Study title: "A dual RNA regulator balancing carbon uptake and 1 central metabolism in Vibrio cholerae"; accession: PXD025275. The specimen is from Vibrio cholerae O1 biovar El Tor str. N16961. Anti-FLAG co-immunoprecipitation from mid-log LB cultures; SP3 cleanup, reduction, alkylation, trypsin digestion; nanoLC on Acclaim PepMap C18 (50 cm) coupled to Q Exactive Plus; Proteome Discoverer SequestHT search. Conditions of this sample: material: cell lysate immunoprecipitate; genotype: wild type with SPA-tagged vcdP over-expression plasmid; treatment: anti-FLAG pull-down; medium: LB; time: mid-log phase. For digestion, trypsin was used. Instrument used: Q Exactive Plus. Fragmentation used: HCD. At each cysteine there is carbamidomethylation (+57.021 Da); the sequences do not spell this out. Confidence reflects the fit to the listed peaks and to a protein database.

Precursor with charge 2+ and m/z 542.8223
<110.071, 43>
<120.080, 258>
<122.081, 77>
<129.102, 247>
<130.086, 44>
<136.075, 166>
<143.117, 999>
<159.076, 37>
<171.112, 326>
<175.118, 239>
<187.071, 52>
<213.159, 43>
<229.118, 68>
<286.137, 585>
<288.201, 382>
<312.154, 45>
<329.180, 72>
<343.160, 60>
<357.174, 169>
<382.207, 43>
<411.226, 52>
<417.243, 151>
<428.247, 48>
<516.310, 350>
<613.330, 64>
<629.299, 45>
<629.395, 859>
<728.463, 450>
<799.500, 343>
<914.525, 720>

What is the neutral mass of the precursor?
The calculation (m/z − 1.00728) × 2 returns 1083.630 Da.

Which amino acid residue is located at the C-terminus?
It is arginine (R).

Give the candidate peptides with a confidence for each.
GIDAVLVEIR, 99%

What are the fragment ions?
a2 143.117
int DA-CO 159.076
b2 171.112
y1 175.118
int DA 187.071
int VL 213.159
int ID 229.118
b3 286.137
y2 288.201
a4 329.180
b4 357.174
y3 417.243
y4 516.310
y5 629.395
y6 728.463
y7 799.500
y8 914.525

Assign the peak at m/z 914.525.
m/z 914.525: y8, the last 8 residues (DAVLVEIR), charge 1+.

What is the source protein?
Large ribosomal subunit protein bL28 (rpmB, Q9KVC8), residues 63 to 72.